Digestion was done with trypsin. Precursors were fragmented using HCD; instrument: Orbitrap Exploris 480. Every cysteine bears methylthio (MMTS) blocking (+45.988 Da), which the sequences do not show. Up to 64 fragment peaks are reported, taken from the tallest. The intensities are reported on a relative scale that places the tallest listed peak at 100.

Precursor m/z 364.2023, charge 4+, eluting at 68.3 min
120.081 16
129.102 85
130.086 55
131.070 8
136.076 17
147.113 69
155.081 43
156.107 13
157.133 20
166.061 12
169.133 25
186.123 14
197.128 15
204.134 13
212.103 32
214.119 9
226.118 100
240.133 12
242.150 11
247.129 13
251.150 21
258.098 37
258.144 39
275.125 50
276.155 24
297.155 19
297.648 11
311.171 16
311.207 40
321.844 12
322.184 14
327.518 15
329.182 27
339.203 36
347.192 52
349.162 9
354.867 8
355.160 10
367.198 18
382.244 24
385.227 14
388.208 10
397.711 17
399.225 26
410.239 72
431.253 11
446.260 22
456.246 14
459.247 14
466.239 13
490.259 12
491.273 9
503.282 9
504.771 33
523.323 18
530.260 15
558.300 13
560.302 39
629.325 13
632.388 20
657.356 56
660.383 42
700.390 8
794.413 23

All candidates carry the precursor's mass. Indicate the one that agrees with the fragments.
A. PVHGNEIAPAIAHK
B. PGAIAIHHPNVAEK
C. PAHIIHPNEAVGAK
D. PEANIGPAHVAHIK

B; PGAIAIHHPNVAEK.

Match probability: 0.99
Ions assigned: y1-H2O (129.102) | y1-NH3 (130.086) | y1 (147.113) | b2 (155.081) | NV-CO internal (186.123) | PN internal (212.103) | NV internal (214.119) | b3 (226.118) | GAI internal (242.150) | HH-CO internal (247.129) | IH internal (251.150) | y2-H2O (258.144) | HH internal (275.125) | y2 (276.155) | PNV internal (311.171) | a4 (311.207) | AIH internal (322.184) | y6++ (329.182) | b4 (339.203) | y3 (347.192) | HPN internal (349.162) | a5 (382.244) | IHH internal (388.208) | y7++ (397.711) | b8++ (399.225) | b5 (410.239) | y4 (446.260) | AIHH internal (459.247) | y8++ (466.239) | b10++ (504.771) | b6 (523.323) | y10++ (558.300) | y5 (560.302) | a7 (632.388) | y6 (657.356) | b7 (660.383) | y7 (794.413)